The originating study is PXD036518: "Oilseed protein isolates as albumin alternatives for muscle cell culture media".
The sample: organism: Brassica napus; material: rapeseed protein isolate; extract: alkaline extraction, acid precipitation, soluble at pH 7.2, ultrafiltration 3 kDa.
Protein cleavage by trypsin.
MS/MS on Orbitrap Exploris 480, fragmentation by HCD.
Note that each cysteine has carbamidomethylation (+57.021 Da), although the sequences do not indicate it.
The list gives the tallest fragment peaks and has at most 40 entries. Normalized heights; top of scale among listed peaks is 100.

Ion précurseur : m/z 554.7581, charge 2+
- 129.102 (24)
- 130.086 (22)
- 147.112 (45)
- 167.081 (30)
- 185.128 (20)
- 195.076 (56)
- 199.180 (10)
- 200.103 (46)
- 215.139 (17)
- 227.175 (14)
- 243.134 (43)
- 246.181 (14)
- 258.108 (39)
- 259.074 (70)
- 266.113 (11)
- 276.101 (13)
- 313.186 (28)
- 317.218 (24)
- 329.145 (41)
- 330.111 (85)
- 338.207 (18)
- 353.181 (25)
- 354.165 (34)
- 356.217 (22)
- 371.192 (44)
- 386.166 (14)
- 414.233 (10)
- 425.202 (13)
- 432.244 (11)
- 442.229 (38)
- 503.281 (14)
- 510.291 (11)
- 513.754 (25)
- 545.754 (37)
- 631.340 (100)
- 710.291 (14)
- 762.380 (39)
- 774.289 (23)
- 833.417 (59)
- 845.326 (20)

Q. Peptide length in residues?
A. 11 residues long.

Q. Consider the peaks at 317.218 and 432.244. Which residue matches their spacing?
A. A gap of 115.026 fits aspartate (D), residue mass 115.027.

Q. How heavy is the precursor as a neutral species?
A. M = (m/z − 1.00728) × 2 = 1107.502 Da.

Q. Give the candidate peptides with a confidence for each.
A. QM(ox)AMGAADAVK
Confidence: secure
Competing matches: none

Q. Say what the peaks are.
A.
* 147.112 = y1
* 246.181 = y2
* 317.218 = y3
* 432.244 = y4
* 503.281 = y5
* 631.340 = y7
* 762.380 = y8
* 833.417 = y9
* 276.101 = b2
* 129.102 = y1-H2O
* 130.086 = y1-NH3
* 414.233 = y4-H2O
* 259.074 = b2-NH3
* 330.111 = b3-NH3
* 774.289 = b8-H2O
* 845.326 = b9-H2O
* 545.754 = precursor-H2O²⁺
* 200.103 = internal GAA
* 258.108 = internal AAD
* 329.145 = internal AADA

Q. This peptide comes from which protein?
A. Late embryogenesis abundant protein 76 (P13934, Brassica napus), residues 202 to 212; the same sequence is also encoded elsewhere (other genes: 10).

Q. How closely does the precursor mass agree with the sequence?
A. The calculated m/z equals 554.7599; accordingly, the error equals -3.3 ppm.

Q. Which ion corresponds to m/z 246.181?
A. m/z 246.181, ion y2, the last 2 residues (VK), charge 1+.